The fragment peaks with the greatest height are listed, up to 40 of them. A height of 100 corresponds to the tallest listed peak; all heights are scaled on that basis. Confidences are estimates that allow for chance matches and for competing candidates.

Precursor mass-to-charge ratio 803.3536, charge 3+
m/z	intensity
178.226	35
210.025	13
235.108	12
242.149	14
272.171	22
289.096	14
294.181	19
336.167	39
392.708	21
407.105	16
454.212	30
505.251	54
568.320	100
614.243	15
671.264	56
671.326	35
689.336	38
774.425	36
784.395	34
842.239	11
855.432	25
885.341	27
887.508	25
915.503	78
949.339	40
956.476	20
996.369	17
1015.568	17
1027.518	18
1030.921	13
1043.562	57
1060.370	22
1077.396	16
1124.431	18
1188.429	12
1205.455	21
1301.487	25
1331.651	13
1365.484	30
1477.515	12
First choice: RYANPSLLQC(cam)QQMM(ox)GC(cam)C(cam)FK
Assignment confidence: 0.75
Not ruled out: RYANPSLLQC(cam)QQM(ox)MGC(cam)C(cam)FK, 0.25
The doubt is over which residue is modified.
Neutral mass: 2407.039 Da
Labelled peaks (best match): 235.108: int. YA, 242.149: int. LQ, 289.096: int. QC(cam), 294.181: y2+, 336.167: b6-H2O++, 392.708: b7-H2O++, 454.212: y3+, 505.251: b4+, 614.243: y4+, 671.264: y5+, 671.326: b6-H2O+, 689.336: b6+, 885.341: y7-CH4SO+, 887.508: a8+, 915.503: b8+, 949.339: y7+, 1015.568: a9+, 1043.562: b9+, 1060.370: y8-NH3+, 1077.396: y8+, 1188.429: y9-NH3+, 1205.455: y9+, 1301.487: y10-CH4SO+, 1331.651: b11+, 1365.484: y10+

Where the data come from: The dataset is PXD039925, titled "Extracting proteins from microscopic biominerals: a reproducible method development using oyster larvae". The sample material stems from Magallana hongkongensis. Sample conditions: material: larval shell; time: larva. Cleaved with trypsin. MS instrument: Orbitrap Fusion Lumos | fragmentation: HCD.